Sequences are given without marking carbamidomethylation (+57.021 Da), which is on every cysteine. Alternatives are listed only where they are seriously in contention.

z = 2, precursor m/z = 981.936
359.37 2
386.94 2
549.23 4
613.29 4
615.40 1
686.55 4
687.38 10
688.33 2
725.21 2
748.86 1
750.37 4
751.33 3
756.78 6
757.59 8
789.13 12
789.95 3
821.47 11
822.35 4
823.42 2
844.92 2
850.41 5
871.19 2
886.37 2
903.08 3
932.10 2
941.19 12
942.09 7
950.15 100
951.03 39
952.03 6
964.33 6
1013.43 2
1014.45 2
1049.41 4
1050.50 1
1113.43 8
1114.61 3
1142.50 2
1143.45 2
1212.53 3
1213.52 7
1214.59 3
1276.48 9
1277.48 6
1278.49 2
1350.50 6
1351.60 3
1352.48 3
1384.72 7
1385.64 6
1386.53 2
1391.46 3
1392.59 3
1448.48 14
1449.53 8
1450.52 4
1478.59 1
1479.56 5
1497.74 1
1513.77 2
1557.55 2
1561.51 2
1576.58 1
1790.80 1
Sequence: ASVEKGDYYEAHQM[Oxidation]YR 99%
Modifications: oxidation on M14; Formula: C85H123N23O29S; Monoisotopic mass: 1961.8578 Da; Share of listed intensity explained: 67%; Bonds covered: 11 of 15; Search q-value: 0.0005; Taxon: Homo sapiens; Precursor neutral mass: 1961.857 Da; Order not fixed by the main ion series: A1-S2, V3-E4, M14-R16
Identified fragments:
| m/z | ion |
|---|---|
| 613.29 | y4 |
| 687.38 | b7 |
| 688.33 | b7 iso1 |
| 750.37 | y5 |
| 789.13 | y12++ |
| 821.47 | y6 |
| 850.41 | b8 |
| 903.08 | y14++ |
| 950.15 | y7 |
| 951.03 | y7 iso1 |
| 1013.43 | b9 |
| 1113.43 | y8 |
| 1114.61 | y8 iso1 |
| 1142.50 | b10 |
| 1213.52 | b11 |
| 1214.59 | b11 iso1 |
| 1276.48 | y9 |
| 1277.48 | y9 iso1 |
| 1350.50 | b12 |
| 1351.60 | b12 iso1 |
| 1391.46 | y10 |
| 1392.59 | y10 iso1 |
| 1448.48 | y11 |
| 1449.53 | y11 iso1 |
| 1478.59 | b13 |

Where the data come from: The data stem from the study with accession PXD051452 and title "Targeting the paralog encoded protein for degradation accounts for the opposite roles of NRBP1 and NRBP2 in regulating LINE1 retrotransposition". The analysed material came from Homo sapiens. Experimental condition: strain: MCF-7; material: cells; extract: immunoprecipitate, in-gel trypsin digest. The enzyme used for digestion was trypsin. Fragment masses are of low resolution, good to about 0.5 m/z.